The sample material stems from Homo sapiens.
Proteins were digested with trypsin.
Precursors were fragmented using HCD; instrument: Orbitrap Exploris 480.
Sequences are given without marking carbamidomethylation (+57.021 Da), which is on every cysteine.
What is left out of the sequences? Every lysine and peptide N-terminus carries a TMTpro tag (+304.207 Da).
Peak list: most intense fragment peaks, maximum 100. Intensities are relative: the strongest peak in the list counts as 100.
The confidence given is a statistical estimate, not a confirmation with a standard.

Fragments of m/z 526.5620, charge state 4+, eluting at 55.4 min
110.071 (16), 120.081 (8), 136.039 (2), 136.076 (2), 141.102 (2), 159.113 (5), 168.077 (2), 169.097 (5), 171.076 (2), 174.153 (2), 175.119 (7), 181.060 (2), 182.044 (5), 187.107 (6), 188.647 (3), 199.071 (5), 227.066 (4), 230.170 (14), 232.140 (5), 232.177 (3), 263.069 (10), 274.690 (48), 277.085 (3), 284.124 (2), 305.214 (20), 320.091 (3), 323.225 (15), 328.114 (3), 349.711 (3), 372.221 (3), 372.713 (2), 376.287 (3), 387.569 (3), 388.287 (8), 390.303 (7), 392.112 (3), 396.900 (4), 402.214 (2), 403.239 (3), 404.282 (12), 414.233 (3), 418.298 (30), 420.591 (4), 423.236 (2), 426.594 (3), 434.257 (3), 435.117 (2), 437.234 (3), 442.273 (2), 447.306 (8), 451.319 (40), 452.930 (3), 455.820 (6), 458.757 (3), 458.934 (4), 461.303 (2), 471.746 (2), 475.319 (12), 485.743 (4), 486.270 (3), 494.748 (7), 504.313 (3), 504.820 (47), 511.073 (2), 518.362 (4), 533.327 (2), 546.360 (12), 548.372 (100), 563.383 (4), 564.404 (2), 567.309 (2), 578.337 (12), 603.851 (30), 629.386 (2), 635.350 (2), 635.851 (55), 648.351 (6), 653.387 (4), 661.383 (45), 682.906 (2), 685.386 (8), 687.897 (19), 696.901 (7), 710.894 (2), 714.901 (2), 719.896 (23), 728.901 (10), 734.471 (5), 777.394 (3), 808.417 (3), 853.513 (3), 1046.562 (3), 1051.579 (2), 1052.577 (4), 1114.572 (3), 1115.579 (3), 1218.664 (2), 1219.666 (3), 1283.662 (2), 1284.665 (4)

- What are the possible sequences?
  VKGDM(+15.99)DVSVPK
ID confidence: 0.99

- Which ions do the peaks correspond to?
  {"159.11": "internal VS-CO", "169.10": "internal VS-H2O", "187.11": "internal VS", "263.07": "internal DM(+15.99)", "274.69": "y(2) 2+", "305.21": "intact tag", "320.09": "internal GDM(+15.99)", "376.29": "a(1)", "404.28": "b(1)", "435.12": "internal GDM(+15.99)D", "447.31": "b(3) 2+", "451.32": "y(1)", "504.82": "b(4) 2+", "548.37": "y(2)", "578.34": "b(5) 2+", "635.85": "b(6) 2+", "685.39": "b(7) 2+", "719.90": "b(8)-H2O 2+", "728.90": "b(8) 2+", "734.47": "y(4)"}

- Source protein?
  Neuroblast differentiation-associated protein AHNAK (AHNAK, Q09666), residues 1667 to 1677.